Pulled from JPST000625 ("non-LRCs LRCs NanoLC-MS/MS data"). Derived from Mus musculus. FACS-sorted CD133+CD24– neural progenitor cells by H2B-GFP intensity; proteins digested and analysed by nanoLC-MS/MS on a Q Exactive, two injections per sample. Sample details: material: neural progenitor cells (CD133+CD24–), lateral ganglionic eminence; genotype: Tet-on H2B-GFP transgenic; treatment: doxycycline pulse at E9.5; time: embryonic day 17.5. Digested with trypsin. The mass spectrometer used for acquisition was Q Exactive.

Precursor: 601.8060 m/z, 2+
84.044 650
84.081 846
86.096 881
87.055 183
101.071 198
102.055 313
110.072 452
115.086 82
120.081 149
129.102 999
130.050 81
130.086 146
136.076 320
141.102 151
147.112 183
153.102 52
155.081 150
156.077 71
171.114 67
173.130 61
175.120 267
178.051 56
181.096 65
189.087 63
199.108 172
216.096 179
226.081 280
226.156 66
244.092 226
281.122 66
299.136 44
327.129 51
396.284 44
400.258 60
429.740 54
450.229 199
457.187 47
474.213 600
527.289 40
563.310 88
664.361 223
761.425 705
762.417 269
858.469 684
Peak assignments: {"84.044": "imm(E-H2O)", "86.096": "imm(L/I)", "87.055": "imm(N)", "102.055": "a1", "175.120": "y1", "216.096": "a2", "226.081": "b2-H2O", "244.092": "b2", "327.129": "b3-H2O", "429.740": "y8^2+", "450.229": "y4", "563.310": "y5", "664.361": "y6", "761.425": "y7", "858.469": "y8"}
Putative peptide: ENTPPTLSSTR
Probability correct: 0.99
Mods: none | Molecular formula: C49H83N15O20 | Monoisotopic mass: 1201.5939 Da | Precursor error: +3.0 ppm | Explained intensity: 47% | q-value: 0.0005 | Protein: Ribonucleoside-diphosphate reductase subunit M2 (Rrm2, P11157) | Protein positions: 31-41 | Observed mass: 1201.597 Da